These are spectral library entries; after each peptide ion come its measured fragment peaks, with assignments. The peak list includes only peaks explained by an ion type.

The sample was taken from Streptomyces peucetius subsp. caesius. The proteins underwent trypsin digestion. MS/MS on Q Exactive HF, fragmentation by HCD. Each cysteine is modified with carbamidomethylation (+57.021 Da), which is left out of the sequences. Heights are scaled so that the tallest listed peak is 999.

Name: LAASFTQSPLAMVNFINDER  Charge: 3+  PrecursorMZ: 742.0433
157.133; 270 "a2"
159.076; 132 "internal AS"
175.119; 478 "y1"
183.149; 231 "internal PL-CO"
185.129; 355 "b2"
203.121; 79 "internal MV-CO"
211.144; 177 "internal PL"
214.118; 84 "internal VN"
230.114; 92 "internal TQ"
231.114; 99 "internal MV"
235.106; 78 "internal SF"
256.166; 112 "b3"
282.182; 190 "internal PLA"
304.162; 858 "y2"
325.186; 74 "b4-H2O"
419.190; 88 "y3"
490.260; 89 "b5"
516.203; 102 "y4-NH3"
533.229; 323 "y4"
646.315; 477 "y5"
719.366; 83 "b7"
788.391; 156 "b8-H2O"
793.386; 440 "y6"
806.395; 79 "b8"
890.405; 184 "y7-NH3"
903.455; 95 "b9"
907.427; 999 "y7"
989.462; 173 "y8-NH3"
1006.498; 305 "y8"
1016.535; 86 "b10"
1069.554; 116 "b11-H2O"
1087.559; 155 "b11"
1120.498; 71 "y9-NH3"
1137.540; 180 "y9"
1208.573; 131 "y10"
1418.715; 81 "y12"
ID confidence: very strong, 99%

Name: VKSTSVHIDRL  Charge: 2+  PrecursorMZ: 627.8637
110.072; 509 "imm(H)"
211.145; 59 "b2-NH3"
228.172; 254 "b2"
288.203; 295 "y2"
297.193; 54 "b3-H2O"
315.203; 85 "b3"
403.230; 75 "y3"
516.310; 146 "y4"
562.316; 61 "b10++"
578.329; 229 "y10++"
584.346; 68 "b6-H2O"
653.373; 337 "y5"
752.444; 130 "y6"
839.473; 259 "y7"
940.526; 302 "y8"
1009.543; 76 "y9-H2O"
1010.531; 121 "y9-NH3"
1027.553; 999 "y9"
ID confidence: very strong, 99%

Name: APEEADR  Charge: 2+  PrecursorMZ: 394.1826
70.066; 379 "imm(P)"
84.045; 229 "imm(E-H2O)"
88.040; 231 "imm(D)"
112.087; 189 "imm(R-NH3)"
158.093; 110 "y1-NH3"
169.098; 224 "b2"
175.119; 999 "y1"
280.128; 173 "b3-H2O"
290.145; 168 "y2"
361.183; 227 "y3"
385.176; 358 "parent-H2O++"
385.672; 203 "parent-NH3++"
472.215; 489 "y4-H2O"
490.226; 242 "y4"
498.222; 84 "b5"
601.266; 96 "y5-H2O"
ID confidence: very strong, 99%

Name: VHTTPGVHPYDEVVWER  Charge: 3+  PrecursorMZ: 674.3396
155.081; 110 "internal PG"
158.092; 82 "y1-NH3"
175.119; 524 "y1"
209.139; 220 "a2"
237.135; 754 "b2"
239.113; 89 "internal HT"
254.149; 78 "internal PGV"
338.181; 117 "b3"
391.207; 194 "internal PGVH"
490.238; 126 "y3"
575.293; 122 "b6-H2O"
589.305; 100 "y4"
593.300; 118 "b6"
596.786; 102 "y9++"
656.319; 128 "y10-H2O++"
656.812; 73 "y10-NH3++"
665.308; 93 "y10++"
668.320; 73 "parent-H2O+++"
688.371; 112 "y5"
783.388; 88 "y13-NH3++"
791.880; 222 "y13++"
811.410; 77 "b8-H2O"
817.418; 217 "y6"
932.450; 232 "y7"
1095.517; 198 "y8"
1192.562; 999 "y9"
ID confidence: strong, 90%

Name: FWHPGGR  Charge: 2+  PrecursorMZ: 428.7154
70.066; 539 "imm(P)"
110.072; 857 "imm(H)"
112.087; 73 "imm(R-NH3)"
120.081; 378 "imm(F)"
158.093; 65 "y1-NH3"
159.092; 108 "imm(W)"
175.119; 446 "y1"
193.612; 63 "y4++"
262.141; 222 "y5++"
289.161; 57 "y3"
306.160; 116 "a2"
369.188; 91 "y4-NH3"
386.215; 999 "y4"
471.216; 118 "b3"
523.274; 259 "y5"
ID confidence: strong, 85%

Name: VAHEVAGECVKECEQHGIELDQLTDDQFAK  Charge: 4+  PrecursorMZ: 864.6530
267.110; 285 "internal HE"
290.163; 124 "b3-H2O"
308.172; 582 "b3"
332.109; 274 "internal TDD"
338.146; 122 "internal AHE"
365.220; 198 "y3"
437.215; 596 "b4"
445.196; 178 "internal LTDD"
493.279; 299 "y4"
536.285; 335 "b5"
607.324; 206 "b6"
608.310; 329 "y5"
640.943; 209 "b17+++"
721.665; 125 "b19+++"
723.328; 251 "y6"
793.381; 185 "b8"
824.378; 999 "y7"
937.462; 439 "y8"
953.426; 144 "b9"
1048.499; 248 "y9-NH3"
1052.495; 125 "b10"
1065.519; 232 "y9"
1180.552; 401 "y10"
1293.644; 229 "y11"
1422.677; 242 "y12"
1592.778; 153 "y14"
ID confidence: very strong, 99%